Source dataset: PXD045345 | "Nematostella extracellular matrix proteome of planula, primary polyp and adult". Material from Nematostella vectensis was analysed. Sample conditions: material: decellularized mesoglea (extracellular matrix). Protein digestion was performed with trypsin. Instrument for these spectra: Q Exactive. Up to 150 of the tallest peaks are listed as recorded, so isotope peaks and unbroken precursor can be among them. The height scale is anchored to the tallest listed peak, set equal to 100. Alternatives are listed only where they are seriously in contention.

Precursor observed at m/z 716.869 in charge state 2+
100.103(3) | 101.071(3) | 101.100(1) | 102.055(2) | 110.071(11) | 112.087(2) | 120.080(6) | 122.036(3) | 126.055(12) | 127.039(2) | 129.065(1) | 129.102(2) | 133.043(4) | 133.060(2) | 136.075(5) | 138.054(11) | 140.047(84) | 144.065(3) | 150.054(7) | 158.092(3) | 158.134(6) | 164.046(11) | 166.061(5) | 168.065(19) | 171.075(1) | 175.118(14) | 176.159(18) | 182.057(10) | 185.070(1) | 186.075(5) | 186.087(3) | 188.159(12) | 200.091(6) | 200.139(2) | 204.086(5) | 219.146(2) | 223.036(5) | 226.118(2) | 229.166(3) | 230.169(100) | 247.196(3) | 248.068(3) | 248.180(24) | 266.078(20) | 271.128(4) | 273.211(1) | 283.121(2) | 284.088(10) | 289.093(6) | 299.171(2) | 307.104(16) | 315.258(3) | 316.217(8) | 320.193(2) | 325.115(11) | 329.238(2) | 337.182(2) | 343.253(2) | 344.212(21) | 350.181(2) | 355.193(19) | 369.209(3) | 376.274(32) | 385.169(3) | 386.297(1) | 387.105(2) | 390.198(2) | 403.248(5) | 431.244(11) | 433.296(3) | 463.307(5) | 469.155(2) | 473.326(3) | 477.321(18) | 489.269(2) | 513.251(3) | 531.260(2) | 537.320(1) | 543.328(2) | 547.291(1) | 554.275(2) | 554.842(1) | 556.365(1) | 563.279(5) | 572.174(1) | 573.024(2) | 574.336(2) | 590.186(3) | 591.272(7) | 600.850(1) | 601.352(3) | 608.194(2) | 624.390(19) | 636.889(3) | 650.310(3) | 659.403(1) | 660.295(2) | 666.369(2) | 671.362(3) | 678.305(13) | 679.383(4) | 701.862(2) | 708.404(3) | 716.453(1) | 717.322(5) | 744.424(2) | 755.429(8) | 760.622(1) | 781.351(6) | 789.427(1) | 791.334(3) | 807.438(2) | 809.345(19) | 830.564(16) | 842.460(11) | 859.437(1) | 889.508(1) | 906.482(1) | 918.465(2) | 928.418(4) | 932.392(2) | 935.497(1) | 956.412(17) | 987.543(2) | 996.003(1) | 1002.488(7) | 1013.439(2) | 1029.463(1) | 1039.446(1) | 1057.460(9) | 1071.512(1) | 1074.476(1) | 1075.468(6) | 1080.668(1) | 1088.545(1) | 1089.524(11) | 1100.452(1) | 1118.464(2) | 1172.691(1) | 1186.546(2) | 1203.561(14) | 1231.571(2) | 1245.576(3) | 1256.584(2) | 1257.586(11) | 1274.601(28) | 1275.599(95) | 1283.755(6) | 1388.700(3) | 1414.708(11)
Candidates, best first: {"[+229.1629]-NSC[+57.0215]SMFTK[+229.1629]": "99%"}
Elemental formula: C55[13C]8H103N13[15N]2O18S2
Backbone bonds with an ion: 7 of 7
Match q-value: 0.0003
Protein match: Uncharacterized protein (NEMVEDRAFT_v1g248472, A7T185)
Position in protein: 497-504
Observed mass: 1431.723 Da
Order taken from the database: none
Annotation: 230.169 whole tag; 376.274 y_1; 344.212 b_1; 624.390 y_3; 809.345 b_5; 477.321 y_2; 956.412 b_6; 678.305 b_4; 1089.524 y_7; 431.244 b_2; 842.460 y_5; 1057.460 b_7; 755.429 y_4; 316.217 a_1; 1002.488 y_6; 591.272 b_3; 120.080 immonium F; 781.351 a_5; 563.279 a_3; 403.248 a_2; 928.418 a_6; 133.043 immonium C(cam); 369.209 y_4-H2O^2+; 650.310 a_4; 791.334 b_5-H2O; 660.295 b_4-H2O; 1039.446 b_7-H2O; 1071.512 y_7-H2O; 1029.463 a_7